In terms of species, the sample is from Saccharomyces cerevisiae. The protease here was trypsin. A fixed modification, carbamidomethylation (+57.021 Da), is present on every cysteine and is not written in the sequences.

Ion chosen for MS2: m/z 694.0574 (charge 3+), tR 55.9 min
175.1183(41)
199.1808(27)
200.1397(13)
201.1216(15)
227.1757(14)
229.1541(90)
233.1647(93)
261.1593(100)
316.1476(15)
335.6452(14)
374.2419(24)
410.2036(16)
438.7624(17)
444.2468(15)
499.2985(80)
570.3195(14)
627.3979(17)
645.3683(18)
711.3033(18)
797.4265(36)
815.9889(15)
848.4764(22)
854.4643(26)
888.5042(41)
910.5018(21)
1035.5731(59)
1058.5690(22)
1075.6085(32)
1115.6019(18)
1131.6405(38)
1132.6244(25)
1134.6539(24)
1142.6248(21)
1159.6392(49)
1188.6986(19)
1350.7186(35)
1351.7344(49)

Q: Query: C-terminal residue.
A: R (arginine).

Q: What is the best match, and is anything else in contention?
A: IFLISGVSEVFNFKPQVR
Estimated confidence: confident

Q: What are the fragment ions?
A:
- b2, 261.1593
- a2, 233.1647
- y4, 499.2985
- y8, 1035.5731
- y1, 175.1183
- y7, 888.5042
- y14(2+), 797.4265
- y11, 1350.7186
- int LI-28, 199.1808
- b3, 374.2419
- y9, 1134.6539
- y16(2+), 910.5018
- y5, 627.3979
- int VSE, 316.1476
- int IS, 201.1216
- int LI, 227.1757

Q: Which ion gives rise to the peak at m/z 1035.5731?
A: The peak at m/z 1035.5731 comes from y8, that is, the last 8 residues (FNFKPQVR), charge 1+.

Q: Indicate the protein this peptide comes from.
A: m7GpppN-mRNA hydrolase (DCP2, P53550), residues 179 to 196.